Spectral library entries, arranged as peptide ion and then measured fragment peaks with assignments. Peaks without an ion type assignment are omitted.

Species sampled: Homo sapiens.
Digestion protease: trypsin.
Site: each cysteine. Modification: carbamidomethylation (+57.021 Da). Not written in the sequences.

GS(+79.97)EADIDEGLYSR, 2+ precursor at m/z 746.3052
697.3162 [1000] <parent-H3PO4++>
839.3886 [418] <y7>
555.2421 [257] <b6-H3PO4>
595.3199 [223] <y5>
1067.4999 [120] <y9>
1138.5310 [93] <y10>
442.1540 [86] <b5-H3PO4>
425.2164 [82] <y3>
540.1307 [80] <b5>
522.1251 [71] <b5-H2O>
952.4790 [59] <y8>
969.4142 [51] <b10-H3PO4>
724.3589 [43] <y6>
670.2686 [38] <b7-H3PO4>
327.1278 [34] <b4-H3PO4>
425.0999 [34] <b4>
799.3009 [32] <b8-H3PO4>
538.2911 [31] <y4>
ID confidence: 99%